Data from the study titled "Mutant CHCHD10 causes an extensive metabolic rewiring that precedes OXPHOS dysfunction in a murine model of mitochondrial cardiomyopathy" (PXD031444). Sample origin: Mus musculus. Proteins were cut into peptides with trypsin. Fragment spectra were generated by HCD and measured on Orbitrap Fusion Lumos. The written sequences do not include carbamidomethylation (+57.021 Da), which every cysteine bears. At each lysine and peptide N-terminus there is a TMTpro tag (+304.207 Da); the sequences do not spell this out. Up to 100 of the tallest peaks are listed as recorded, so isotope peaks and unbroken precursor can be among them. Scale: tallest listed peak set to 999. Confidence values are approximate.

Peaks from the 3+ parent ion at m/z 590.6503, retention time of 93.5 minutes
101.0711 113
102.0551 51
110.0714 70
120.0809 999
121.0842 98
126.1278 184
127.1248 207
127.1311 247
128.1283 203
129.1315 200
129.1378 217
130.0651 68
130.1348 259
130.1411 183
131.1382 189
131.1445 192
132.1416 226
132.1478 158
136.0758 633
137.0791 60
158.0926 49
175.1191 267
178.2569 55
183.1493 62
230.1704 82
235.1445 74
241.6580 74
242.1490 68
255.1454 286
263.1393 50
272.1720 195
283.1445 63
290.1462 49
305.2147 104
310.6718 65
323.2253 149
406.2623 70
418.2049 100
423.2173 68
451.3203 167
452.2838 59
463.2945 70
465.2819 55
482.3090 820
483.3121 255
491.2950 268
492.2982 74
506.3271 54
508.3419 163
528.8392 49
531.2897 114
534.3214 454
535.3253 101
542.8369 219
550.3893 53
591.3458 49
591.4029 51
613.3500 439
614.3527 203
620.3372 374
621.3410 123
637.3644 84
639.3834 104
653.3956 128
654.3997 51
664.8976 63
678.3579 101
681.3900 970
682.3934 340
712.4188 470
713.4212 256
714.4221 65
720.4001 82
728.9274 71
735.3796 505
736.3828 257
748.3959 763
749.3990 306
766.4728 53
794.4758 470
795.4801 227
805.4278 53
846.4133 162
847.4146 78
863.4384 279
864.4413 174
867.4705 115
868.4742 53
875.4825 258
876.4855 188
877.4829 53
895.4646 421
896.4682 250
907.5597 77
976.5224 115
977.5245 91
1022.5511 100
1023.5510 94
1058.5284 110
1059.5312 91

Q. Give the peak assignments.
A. 175.1191 y1+ +R, 272.1720 y2+ +P, 482.3090 y4+ +PL, 241.6580 y4++, 613.3500 y5+ +M, 712.4188 y6+ +V, 875.4825 y7+ +Y, 1022.5511 y8+ +F, 491.2950 b1+ +W, 620.3372 b2+ +E, 748.3959 b3+ +Q, 895.4646 b4+ +F, 1058.5284 b5+ +Y, 158.0926 y1-NH3+, 255.1454 y2-NH3+, 465.2819 y4-NH3+, 463.2945 a1+, 720.4001 a3+, 867.4705 a4+, 235.1445 internal YV-CO, 263.1393 internal YV, 101.0711 immonium Q, 102.0551 immonium E, 120.0809 immonium F, 136.0758 immonium Y, 305.2147 tag ion, 126.1278 tag reporter, 127.1248 tag reporter, 127.1311 tag reporter, 128.1283 tag reporter, 129.1315 tag reporter, 129.1378 tag reporter, 130.1348 tag reporter, 130.1411 tag reporter, 131.1382 tag reporter, 131.1445 tag reporter, 132.1416 tag reporter, 132.1478 tag reporter, 121.0842 immonium F iso1, 137.0791 immonium Y iso1, 483.3121 y4+ iso1, 492.2982 b1+ iso1, 614.3527 y5+ iso1, 621.3410 b2+ iso1, 713.4212 y6+ iso1, 714.4221 y6+ iso2, 749.3990 b3+ iso1, 868.4742 a4+ iso1, 876.4855 y7+ iso1, 877.4829 y7+ iso2, 896.4682 b4+ iso1, 1023.5510 y8+ iso1, 1059.5312 b5+ iso1

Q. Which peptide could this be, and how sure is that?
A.
1. WEQFYVMPLPR: 99%

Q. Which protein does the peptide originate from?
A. Titin (Ttn, A2ASS6), residues 33820 to 33830.